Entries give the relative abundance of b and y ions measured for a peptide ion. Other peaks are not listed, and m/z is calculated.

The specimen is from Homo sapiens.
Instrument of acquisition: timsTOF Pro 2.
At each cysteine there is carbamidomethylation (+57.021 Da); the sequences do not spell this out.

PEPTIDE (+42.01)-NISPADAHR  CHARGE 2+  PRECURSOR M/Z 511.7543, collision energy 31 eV
-----
312.18=0.94 = y2
383.21=0.65 = y3
498.24=1.00 = y4
525.27=0.42 = b5
753.36=0.20 = y7
866.45=0.35 = y8
-----

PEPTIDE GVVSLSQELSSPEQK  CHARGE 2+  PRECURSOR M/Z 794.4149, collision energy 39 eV
-----
501.27=0.43 = y4
588.30=1.00 = y5
675.33=0.81 = y6
788.41=0.50 = y7
800.41=0.50 = b8
1045.52=0.74 = y9
1132.55=0.53 = y10
1332.66=0.44 = y12
-----

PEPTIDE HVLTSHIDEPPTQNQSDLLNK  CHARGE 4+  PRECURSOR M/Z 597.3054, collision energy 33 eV
-----
261.16=0.58 = y2
350.22=0.40 = b3
452.24=0.85 = b8(2+)
466.25=0.77 = y8(2+)
487.32=0.50 = y4
516.76=0.66 = b9(2+)
538.30=0.16 = b5
565.29=1.00 = b10(2+)
602.35=0.35 = y5
664.34=0.55 = b12(2+)
689.38=0.54 = y6
788.44=0.46 = b7
903.47=0.57 = b8
931.48=0.49 = y8
968.47=0.46 = y17(2+)
-----

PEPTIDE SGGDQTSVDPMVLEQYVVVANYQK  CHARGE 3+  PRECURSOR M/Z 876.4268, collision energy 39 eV
-----
411.23=0.65 = y7(2+)
552.28=0.31 = y4
623.31=0.74 = y5
722.38=0.73 = y6
821.45=0.64 = y7
920.52=0.93 = y8
1083.58=0.91 = y9
1340.68=1.00 = y11
1544.69=0.49 = b15
-----

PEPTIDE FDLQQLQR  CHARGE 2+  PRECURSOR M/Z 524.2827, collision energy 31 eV
-----
263.10=0.41 = b2
416.26=0.41 = y3
504.25=0.32 = b4
544.32=1.00 = y4
672.38=0.52 = y5
745.39=0.14 = b6
785.46=0.38 = y6
900.49=0.26 = y7
-----